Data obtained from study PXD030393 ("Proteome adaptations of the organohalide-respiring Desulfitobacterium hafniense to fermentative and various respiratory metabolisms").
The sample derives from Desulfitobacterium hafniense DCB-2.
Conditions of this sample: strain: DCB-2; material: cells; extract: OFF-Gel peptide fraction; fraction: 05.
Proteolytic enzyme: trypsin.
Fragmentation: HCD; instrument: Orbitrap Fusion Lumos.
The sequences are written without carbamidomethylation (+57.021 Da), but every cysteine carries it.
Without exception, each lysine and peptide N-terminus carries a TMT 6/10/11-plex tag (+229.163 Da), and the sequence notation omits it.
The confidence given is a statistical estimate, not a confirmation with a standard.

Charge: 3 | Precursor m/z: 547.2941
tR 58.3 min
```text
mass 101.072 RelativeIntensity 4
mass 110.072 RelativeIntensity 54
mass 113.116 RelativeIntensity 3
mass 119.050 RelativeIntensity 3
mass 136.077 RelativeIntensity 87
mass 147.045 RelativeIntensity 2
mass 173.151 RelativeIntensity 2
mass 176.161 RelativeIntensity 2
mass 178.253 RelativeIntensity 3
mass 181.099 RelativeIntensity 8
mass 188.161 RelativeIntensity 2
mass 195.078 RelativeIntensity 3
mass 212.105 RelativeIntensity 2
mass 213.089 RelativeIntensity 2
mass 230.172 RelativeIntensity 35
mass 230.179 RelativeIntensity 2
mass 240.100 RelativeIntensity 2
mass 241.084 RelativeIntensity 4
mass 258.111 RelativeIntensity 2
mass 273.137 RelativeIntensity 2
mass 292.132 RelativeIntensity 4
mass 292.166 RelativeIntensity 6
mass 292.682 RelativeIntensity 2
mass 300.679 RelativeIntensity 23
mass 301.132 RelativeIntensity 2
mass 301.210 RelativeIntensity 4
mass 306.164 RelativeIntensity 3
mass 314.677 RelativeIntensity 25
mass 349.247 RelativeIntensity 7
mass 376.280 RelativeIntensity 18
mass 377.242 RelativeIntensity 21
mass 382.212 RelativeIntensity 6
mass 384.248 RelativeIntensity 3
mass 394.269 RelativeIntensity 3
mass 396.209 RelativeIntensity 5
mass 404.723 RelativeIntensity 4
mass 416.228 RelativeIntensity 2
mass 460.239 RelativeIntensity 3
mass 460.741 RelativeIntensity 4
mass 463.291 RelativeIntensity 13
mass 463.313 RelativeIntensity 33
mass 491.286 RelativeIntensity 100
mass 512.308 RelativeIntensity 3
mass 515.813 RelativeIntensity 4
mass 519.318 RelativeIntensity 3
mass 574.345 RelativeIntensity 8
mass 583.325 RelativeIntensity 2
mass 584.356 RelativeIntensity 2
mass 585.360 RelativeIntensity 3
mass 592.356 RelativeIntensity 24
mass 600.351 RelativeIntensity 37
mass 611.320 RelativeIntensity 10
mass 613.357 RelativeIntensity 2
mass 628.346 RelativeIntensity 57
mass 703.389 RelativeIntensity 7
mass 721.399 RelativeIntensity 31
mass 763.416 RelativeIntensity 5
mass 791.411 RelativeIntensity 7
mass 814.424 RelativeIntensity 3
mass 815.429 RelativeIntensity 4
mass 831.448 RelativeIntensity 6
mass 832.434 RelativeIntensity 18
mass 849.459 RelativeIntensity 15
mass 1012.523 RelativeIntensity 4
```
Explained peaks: b2 491.286, Imm-Y 136.077, b3 628.346, Imm-H 110.072, a3 600.351, tag ion 230.172, y2 463.313, y4 721.399, b3++ 314.677, y3 592.356, b1 377.242, y5-NH3 832.434, y1 376.280, y5 849.459, a2 463.291, b3-NH3 611.320, y3-H2O 574.345, b4 791.411, y4-H2O 703.389, a1 349.247, y5-H2O 831.448, b4++ 396.209, a4 763.416, YQ internal 292.132, y6 1012.523, b5++ 13C 460.741, Imm-Q 101.072, b5++ 460.239, b3-NH3++ 306.164, y5-H2O++ 416.228, HY internal 301.132, QE internal 258.111, HY-CO internal 273.137, QE-H2O internal 240.100
Best candidate: FNHYQEESK
Confidence: 99%
Formula: C68[13C]8H112N16[15N]2O22; Calculated mass: 1638.8408 Da; Error: +12.0 ppm; Bond coverage: 8 of 8; Measured neutral mass: 1638.860 Da; Order not shown by the fragments: none